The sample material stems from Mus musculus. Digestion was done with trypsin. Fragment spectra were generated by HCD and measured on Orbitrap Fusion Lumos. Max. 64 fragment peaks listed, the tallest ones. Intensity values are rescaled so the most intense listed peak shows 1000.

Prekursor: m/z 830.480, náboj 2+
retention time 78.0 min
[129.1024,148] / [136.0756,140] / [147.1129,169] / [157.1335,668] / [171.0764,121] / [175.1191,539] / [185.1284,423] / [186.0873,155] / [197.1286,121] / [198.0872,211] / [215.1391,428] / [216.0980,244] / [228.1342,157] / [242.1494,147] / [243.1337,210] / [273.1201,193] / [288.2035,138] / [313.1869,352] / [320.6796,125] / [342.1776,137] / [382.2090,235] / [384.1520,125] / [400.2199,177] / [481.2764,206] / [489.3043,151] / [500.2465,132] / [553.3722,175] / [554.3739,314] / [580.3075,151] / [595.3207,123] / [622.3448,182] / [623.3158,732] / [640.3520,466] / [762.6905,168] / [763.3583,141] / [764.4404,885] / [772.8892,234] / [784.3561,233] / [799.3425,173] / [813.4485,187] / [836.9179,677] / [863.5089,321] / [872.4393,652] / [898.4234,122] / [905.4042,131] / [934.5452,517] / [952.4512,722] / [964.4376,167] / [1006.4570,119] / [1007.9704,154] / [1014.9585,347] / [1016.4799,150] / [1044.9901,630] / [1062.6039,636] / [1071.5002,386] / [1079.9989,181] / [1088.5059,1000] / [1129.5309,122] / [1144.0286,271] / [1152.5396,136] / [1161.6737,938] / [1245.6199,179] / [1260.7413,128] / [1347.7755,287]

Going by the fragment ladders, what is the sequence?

Precursor neutral mass is 1658.945 Da (m/z 830.480, charge state 2+).

From a start of water plus a proton (19.018), the y ions read from the C-terminal end:
y1 175.1191: +156.1013 = R
y2 288.2035: +113.0844 = L/I
y(n) 764.4404: +476.2369 = an unassigned stretch
y(n) 863.5089: +99.0685 = V
y(n) 934.5452: +71.0363 = A
y(n) 1062.6039: +128.0587 = Q
y(n) 1161.6737: +99.0698 = V
y(n) 1260.7413: +99.0676 = V
y(n) 1347.7755: +87.0342 = S
MH+ minus the last y ion: 312.18 = an unassigned stretch

b-ion series, N-terminus onward, starting at 1.007 (a proton):
b2 185.1284: +184.1211 = a gap consistent with A + L/I
b3 313.1869: +128.0585 = Q
b4 400.2199: +87.0330 = S

So far the sequence reads <gap 184.1211>QSVVQAV<gap 476.2369>LR, with masses in place of the unread parts. I and L are not distinguished.

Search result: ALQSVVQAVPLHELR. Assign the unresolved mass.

184.1211 = AL (calculated 184.121)
476.2369 = PLHE (calculated 476.238)
Whole peptide: calculated 1658.947 Da, measured 1658.945.

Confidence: confident, 99%
Explained peaks: 175.1191: y1 | 288.2035: y2 | 764.4404: y6 | 863.5089: y7 | 934.5452: y8 | 1062.6039: y9 | 1161.6737: y10 | 1260.7413: y11 | 1347.7755: y12 | 185.1284: b2 | 313.1869: b3 | 400.2199: b4 | 382.2090: b4-H2O | 481.2764: b5-H2O | 157.1335: a2